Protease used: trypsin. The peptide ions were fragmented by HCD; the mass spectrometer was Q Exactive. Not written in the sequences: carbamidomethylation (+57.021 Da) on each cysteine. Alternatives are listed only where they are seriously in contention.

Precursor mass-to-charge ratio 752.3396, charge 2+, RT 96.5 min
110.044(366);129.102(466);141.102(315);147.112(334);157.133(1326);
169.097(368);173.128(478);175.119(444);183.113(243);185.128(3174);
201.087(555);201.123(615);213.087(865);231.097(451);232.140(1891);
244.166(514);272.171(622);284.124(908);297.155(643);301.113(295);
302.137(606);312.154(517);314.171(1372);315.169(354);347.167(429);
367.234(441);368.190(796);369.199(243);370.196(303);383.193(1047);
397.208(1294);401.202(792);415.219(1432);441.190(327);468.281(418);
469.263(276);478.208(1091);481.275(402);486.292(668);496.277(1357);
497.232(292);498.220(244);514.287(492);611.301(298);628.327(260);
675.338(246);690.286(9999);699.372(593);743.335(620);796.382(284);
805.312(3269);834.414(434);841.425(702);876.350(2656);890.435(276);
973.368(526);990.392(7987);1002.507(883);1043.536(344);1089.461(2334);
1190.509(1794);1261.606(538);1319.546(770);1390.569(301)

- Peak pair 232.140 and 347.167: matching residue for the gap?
  Gap of 115.027 observed, consistent with residue mass 115.027 for aspartate (D).

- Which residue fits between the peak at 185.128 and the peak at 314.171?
  The step is 129.043; glutamate (E) has residue mass 129.043 and matches it.

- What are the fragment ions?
  175.12 = y1 +R, 232.14 = y2 +G, 347.17 = y3 +D, 478.21 = y4 +M, 690.29 = y6 +PD, 805.31 = y7 +D, 876.35 = y8 +A, 990.39 = y9 +N, 1089.46 = y10 +V, 1190.51 = y11 +T, 1319.55 = y12 +E, 185.13 = b2 +IA, 314.17 = b3 +E, 415.22 = b4 +T, 514.29 = b5 +V, 628.33 = b6 +N, 699.37 = b7 +A, 973.37 = y9-NH3, 397.21 = b4-H2O, 496.28 = b5-H2O, 611.30 = b6-NH3, 796.38 = b8-H2O, 157.13 = a2, 486.29 = a5, 743.34 = prec-H2O(2+), 173.13 = internal TV-CO, 183.11 = internal TV-H2O, 201.09 = internal AE, 201.12 = internal TV, 213.09 = internal DP, 231.10 = internal ET, 284.12 = internal ADP, 301.11 = internal NAD, 302.14 = internal AET, 401.20 = internal AETV

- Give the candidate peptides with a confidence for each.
  IAETVNADPDMDGR, 0.99

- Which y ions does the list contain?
  y1, y2, y3, y4, y6, y7, y8, y9, y10, y11 and y12.